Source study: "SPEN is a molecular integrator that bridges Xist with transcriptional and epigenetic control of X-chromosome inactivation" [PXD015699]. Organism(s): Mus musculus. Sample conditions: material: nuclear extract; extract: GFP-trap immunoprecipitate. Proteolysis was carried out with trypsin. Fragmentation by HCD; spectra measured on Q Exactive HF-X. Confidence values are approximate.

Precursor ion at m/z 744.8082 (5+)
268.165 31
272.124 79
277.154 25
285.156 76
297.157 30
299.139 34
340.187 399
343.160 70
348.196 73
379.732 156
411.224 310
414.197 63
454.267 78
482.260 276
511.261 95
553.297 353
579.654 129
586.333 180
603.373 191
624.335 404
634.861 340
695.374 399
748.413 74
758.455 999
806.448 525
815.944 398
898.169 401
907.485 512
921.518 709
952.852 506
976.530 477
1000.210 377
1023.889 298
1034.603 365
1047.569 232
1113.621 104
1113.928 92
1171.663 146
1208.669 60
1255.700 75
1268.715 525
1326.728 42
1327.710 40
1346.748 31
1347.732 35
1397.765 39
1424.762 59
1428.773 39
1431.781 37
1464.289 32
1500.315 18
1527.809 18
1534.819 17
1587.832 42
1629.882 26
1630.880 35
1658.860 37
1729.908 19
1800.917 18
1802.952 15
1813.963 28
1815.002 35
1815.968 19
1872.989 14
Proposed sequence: GIPLEAAAAAYYLPR(me2)HLAPSPTYPHLYPPYLIR
Reliability: speculative, 35%
Not ruled out: none
Observed mass: 3719.005 Da
Annotated peaks:
268.17,b3
272.12,internal-EAA
277.15,internal-YL
285.16,internal-AAAA
340.19,internal-PLE
343.16,internal-EAAA
379.73,y6++
411.22,internal-PLEA
482.26,internal-PLEAA
553.30,internal-PLEAAA
586.33,y9++
603.37,internal-PR(me2)HLA
634.86,y10++
758.46,y6
898.17,y22+++
907.49,y15++
921.52,y7
1034.60,y8
1113.93,y29+++
1171.66,y9
1208.67,y20++
1268.72,y10
1346.75,y22++
1431.78,y11
1534.82,y26++
1629.88,y13
1630.88,y13 M+1
1813.96,y15